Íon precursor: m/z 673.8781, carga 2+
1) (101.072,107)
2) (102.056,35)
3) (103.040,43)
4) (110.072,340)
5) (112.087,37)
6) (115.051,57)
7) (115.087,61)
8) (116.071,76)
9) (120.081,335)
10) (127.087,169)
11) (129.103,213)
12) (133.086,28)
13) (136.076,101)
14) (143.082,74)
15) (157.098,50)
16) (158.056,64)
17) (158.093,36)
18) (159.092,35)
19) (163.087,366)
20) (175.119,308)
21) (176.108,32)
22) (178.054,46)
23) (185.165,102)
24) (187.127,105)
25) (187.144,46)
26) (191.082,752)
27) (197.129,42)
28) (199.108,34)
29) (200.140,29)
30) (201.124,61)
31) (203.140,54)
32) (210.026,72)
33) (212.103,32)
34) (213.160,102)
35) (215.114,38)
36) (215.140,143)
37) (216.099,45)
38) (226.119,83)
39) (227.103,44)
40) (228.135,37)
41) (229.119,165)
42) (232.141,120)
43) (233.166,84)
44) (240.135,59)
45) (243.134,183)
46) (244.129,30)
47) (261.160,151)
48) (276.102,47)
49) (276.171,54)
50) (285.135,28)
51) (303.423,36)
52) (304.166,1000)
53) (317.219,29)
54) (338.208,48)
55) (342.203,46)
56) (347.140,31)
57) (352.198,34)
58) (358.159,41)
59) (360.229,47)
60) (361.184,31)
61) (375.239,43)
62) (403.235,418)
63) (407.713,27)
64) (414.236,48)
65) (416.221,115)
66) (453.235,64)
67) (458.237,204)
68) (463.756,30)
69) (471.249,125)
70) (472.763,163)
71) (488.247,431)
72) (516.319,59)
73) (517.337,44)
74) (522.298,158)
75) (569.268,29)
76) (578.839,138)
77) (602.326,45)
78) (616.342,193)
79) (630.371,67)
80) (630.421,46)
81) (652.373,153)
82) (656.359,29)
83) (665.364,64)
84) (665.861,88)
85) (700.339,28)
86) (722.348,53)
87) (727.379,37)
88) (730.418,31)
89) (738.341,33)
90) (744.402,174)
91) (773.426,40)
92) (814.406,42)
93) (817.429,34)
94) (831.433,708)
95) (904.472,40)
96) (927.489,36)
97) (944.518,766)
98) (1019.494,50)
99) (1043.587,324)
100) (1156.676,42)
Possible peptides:
1. [+43.0058]-FLVLSQKPSER: very likely
Molecular formula: C60H99N17O18; Theoretical neutral mass: 1345.7354 Da; Intensity explained: 62%; Cleavages seen: 9 of 10; Species: Candidatus Nitrospira; Order taken from the database: P8-S9
Explained peaks:
- b2, 304.17
- y8, 944.52
- b1, 191.08
- y7, 831.43
- y4, 488.25
- b3, 403.24
- a1, 163.09
- imm F, 120.08
- b9, 1043.59
- y1, 175.12
- y5, 616.34
- y6, 744.40
- y8++, 472.76
- b9++, 522.30
- y10++, 578.84
- y7++, 416.22
- imm Q, 101.07
- int LV, 213.16
- int LV-CO, 185.17
- p-NH3++ iso1, 665.86
- p-NH3++, 665.36
- int LS, 201.12
- b4, 516.32
- a2, 276.17
- int SQ, 216.10
- a3, 375.24
- y10, 1156.68
- y7-NH3, 814.41
- y6-NH3, 727.38
- imm R-NH3, 112.09
- y1-NH3, 158.09
- y8-NH3, 927.49
- imm E, 102.06
- y8-H2O++, 463.76

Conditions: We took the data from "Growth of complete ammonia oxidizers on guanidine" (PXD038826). The sample was sourced from Candidatus Nitrospira inopinata. Cells lysed in urea/thiourea, reduced with DTT, alkylated with iodoacetamide, trypsin digested, desalted on C18 ZipTips; nanoLC-MS on Q Exactive HF, Orbitrap MS 350-1550 m/z at 120,000 resolution. Peptides were produced with trypsin as the protease. Spectra from Q Exactive HF, fragmentation method HCD.